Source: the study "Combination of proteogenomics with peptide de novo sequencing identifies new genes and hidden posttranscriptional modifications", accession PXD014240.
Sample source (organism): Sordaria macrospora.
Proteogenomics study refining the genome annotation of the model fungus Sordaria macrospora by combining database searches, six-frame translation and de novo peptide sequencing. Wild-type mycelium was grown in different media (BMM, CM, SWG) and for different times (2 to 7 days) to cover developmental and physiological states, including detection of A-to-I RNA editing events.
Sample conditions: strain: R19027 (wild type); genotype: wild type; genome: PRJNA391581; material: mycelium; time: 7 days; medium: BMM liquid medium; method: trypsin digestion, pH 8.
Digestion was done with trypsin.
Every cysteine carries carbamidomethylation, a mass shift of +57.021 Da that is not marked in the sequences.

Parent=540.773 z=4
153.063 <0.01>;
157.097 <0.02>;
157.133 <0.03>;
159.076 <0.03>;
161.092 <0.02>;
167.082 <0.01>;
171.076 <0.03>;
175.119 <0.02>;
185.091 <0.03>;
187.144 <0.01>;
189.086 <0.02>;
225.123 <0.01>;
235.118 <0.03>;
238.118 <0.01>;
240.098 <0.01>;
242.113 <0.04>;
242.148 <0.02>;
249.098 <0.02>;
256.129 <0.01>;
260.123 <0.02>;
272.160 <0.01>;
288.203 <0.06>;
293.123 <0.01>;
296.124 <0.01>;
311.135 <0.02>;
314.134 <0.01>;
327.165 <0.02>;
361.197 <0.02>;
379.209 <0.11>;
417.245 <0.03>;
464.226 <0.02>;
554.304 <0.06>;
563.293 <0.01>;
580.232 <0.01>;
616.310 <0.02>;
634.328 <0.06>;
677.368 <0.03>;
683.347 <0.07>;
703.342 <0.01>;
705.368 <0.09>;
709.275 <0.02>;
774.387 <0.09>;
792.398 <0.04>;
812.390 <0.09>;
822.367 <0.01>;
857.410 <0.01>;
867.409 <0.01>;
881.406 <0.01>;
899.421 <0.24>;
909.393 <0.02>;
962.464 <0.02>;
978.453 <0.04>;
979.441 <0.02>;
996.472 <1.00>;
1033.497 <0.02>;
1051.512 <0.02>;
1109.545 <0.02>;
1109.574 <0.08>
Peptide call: LQHPSAASTSALPSEEHELR (secure, 99%)
Monoisotopic mass: 2159.0607 Da
Bonds covered: 15 of 19
Taxon: Sordaria macrospora
Precursor neutral mass: 2159.063 Da
Peak labels:
153.063 <0.01> "?";
157.097 <0.02> "int(PS-CO)";
157.133 <0.03> "?";
159.076 <0.03> "int(SA)";
161.092 <0.02> "int(ST-CO)";
167.082 <0.01> "int(PS-H2O)";
171.076 <0.03> "int(ST-H2O)";
175.119 <0.02> "y1";
185.091 <0.03> "int(PS)";
187.144 <0.01> "?";
189.086 <0.02> "int(ST)";
225.123 <0.01> "b2-NH3";
235.118 <0.03> "int(HP)";
238.118 <0.01> "int(PSA-H2O)";
240.098 <0.01> "?";
242.113 <0.04> "int(AST-H2O)";
242.148 <0.02> "b2";
249.098 <0.02> "?";
256.129 <0.01> "int(PSA)";
260.123 <0.02> "int(AST)";
272.160 <0.01> "int(SAL)";
288.203 <0.06> "y2";
293.123 <0.01> "?";
296.124 <0.01> "int(PSE-H2O)";
311.135 <0.02> "?";
314.134 <0.01> "int(PSE)";
327.165 <0.02> "int(PSAA)";
361.197 <0.02> "b3-H2O";
379.209 <0.11> "b3";
417.245 <0.03> "y3";
464.226 <0.02> "?";
554.304 <0.06> "y4";
563.293 <0.01> "b5";
580.232 <0.01> "int(PSEEH)";
616.310 <0.02> "?";
634.328 <0.06> "b6";
677.368 <0.03> "a7";
683.347 <0.07> "y5";
703.342 <0.01> "?";
705.368 <0.09> "b7";
709.275 <0.02> "int(PSEEHE)";
774.387 <0.09> "b8-H2O";
792.398 <0.04> "b8";
812.390 <0.09> "y6";
822.367 <0.01> "?";
857.410 <0.01> "?";
867.409 <0.01> "?";
881.406 <0.01> "y7-H2O";
899.421 <0.24> "y7";
909.393 <0.02> "?";
962.464 <0.02> "b10-H2O";
978.453 <0.04> "y8-H2O";
979.441 <0.02> "y8-NH3";
996.472 <1.00> "y8";
1033.497 <0.02> "b11-H2O";
1051.512 <0.02> "b11";
1109.545 <0.02> "?";
1109.574 <0.08> "?"